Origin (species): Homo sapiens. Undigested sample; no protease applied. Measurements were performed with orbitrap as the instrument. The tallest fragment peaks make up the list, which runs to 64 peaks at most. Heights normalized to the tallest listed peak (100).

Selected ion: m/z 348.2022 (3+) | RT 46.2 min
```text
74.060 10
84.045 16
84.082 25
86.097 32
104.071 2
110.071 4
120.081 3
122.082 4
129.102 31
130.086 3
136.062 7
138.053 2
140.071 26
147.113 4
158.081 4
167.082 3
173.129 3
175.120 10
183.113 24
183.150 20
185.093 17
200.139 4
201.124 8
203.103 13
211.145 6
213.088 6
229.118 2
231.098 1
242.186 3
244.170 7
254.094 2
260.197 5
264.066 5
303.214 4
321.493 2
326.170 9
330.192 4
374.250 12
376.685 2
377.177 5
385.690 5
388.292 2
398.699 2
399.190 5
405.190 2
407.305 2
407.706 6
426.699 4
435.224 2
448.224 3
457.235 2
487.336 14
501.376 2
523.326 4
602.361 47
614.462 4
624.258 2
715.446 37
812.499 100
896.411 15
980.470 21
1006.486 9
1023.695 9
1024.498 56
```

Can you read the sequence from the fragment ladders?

The precursor, m/z 348.2022 with charge state 3+, has neutral mass 1041.585 Da.

The y ions, taken from the C-terminus, build up from water plus a proton (19.018):
y1 175.120: +156.102 = R
y2 303.214: +128.094 = K
y3 374.250: +71.036 = A
y4 487.336: +113.086 = L/I
y5 602.361: +115.025 = D
y6 715.446: +113.085 = L/I
y7 812.499: +97.053 = P
How far from the last y ion to MH+? 230.09 = a gap that may be E + T, or M + V (this step gives no order)

Result: {230.09}PLDLAKR, incomplete where a mass is shown. L stands for leucine or isoleucine, which have the same mass.

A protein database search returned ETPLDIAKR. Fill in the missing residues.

230.09 = ET (calculated 230.090)
Peptide mass: 1041.582 Da (calculated).

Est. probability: 99%
Peak identities:
74.060 → immonium T
84.045 → immonium E-H2O
84.082 → immonium K-NH3
86.097 → immonium L/I
175.120 → y1
183.150 → int. PL-CO
200.139 → int. AK
201.124 → int. LD-CO
203.103 → a2
211.145 → int. PL
213.088 → b2-H2O
229.118 → int. LD
231.098 → b2
244.170 → y4(2+)
303.214 → y2
326.170 → int. PLD
374.250 → y3
487.336 → y4
602.361 → y5
715.446 → y6
812.499 → y7